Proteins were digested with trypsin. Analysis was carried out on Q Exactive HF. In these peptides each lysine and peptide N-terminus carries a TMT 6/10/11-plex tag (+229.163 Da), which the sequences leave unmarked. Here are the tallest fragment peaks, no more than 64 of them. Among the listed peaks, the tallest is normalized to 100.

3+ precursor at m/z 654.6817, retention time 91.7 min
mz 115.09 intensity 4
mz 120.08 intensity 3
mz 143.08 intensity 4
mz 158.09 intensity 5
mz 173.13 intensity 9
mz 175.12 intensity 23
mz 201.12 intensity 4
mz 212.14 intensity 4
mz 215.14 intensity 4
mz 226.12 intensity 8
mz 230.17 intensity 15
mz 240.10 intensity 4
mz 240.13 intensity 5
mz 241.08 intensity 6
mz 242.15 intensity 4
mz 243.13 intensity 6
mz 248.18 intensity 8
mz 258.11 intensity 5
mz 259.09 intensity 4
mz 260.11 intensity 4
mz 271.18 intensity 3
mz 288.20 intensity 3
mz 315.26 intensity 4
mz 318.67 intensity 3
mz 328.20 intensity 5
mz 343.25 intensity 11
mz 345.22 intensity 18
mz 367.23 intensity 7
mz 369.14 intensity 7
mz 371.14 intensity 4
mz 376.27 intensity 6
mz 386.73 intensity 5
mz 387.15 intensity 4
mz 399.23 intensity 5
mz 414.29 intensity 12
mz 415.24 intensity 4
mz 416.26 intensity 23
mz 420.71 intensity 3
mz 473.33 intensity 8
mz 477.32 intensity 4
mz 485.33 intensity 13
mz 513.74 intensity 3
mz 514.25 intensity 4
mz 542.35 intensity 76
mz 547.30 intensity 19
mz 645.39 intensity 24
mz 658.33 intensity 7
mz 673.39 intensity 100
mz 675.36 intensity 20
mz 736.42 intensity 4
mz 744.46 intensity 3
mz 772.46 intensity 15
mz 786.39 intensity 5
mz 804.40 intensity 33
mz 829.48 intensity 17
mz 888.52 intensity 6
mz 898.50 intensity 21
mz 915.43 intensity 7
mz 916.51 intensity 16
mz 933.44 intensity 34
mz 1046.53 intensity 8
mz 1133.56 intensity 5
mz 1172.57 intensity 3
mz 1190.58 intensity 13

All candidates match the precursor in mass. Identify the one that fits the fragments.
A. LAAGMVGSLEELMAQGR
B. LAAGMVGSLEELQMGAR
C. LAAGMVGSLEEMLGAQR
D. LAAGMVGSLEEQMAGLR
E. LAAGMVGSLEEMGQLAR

Option D. Counting the matched b and y ions gives 15 for A, 15 for B, 15 for C, 19 for D and 15 for E.

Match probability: 99%
Explained peaks: 175.12 (y1); 288.20 (y2); 345.22 (y3); 416.26 (y4); 547.30 (y5); 675.36 (y6); 804.40 (y7); 933.44 (y8); 1046.53 (y9); 1133.56 (y10); 1190.58 (y11); 343.25 (b1); 414.29 (b2); 485.33 (b3); 542.35 (b4); 673.39 (b5); 772.46 (b6); 829.48 (b7); 916.51 (b8); 158.09 (y1-17); 271.18 (y2-17); 328.20 (y3-17); 399.23 (y4-17); 658.33 (y6-17); 786.39 (y7-18); 915.43 (y8-18); 1172.57 (y11-18); 898.50 (b8-18); 315.26 (a1); 645.39 (a5); 744.46 (a6); 888.52 (a8); 115.09 (internal AA-28); 143.08 (internal AA); 173.13 (internal SL-28); 201.12 (internal SL); 215.14 (internal LE-28); 240.10 (internal EQ-18); 241.08 (internal EE-18); 242.15 (internal AGL); 243.13 (internal LE); 258.11 (internal EQ); 259.09 (internal EE); 260.11 (internal QM); 369.14 (internal EEQ-18); 387.15 (internal EEQ); 230.17 (intact tag)